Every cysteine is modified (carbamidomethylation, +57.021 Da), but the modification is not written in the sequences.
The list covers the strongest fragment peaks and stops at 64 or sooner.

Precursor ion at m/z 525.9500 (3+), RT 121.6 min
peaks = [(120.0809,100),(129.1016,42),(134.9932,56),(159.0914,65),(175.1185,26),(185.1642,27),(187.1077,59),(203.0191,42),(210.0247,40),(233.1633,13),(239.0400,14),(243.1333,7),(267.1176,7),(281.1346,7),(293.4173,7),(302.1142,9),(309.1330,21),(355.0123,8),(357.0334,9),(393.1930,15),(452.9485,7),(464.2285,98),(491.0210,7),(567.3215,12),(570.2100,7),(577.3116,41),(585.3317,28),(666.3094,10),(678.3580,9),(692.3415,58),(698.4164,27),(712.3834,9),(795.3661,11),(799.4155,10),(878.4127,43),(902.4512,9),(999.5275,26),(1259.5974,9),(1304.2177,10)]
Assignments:
175.1185 → y1 +R
393.1930 → y3 +MS
464.2285 → y4 +A
577.3116 → y5 +I
692.3415 → y6 +D
878.4127 → y7 +W
585.3317 → b7
698.4164 → b8 +I
999.5275 → b10 +WD
567.3215 → b7-H2O
187.1077 → int SV
302.1142 → int WD
159.0914 → imm W
Peptide call: GKGVGSVIWDIAMSR
Est. probability: 99%
Could also be: n/a
Formula: C69H114N20O20S | Precursor mass error: +2.7 ppm | Explained intensity: 50% | Source protein: Uncharacterized protein F36G3.2 (F36G3.2, Q09318) | Residues: 88-102 | Precursor neutral mass: 1574.828 Da | Residues whose order the peaks leave open: G1-V7, M13-S14

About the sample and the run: The biological source of the sample is Caenorhabditis elegans. Sample details: material: whole worms; extract: tryptic digest of worm lysate. Enzyme: trypsin. The spectra were recorded on Q Exactive.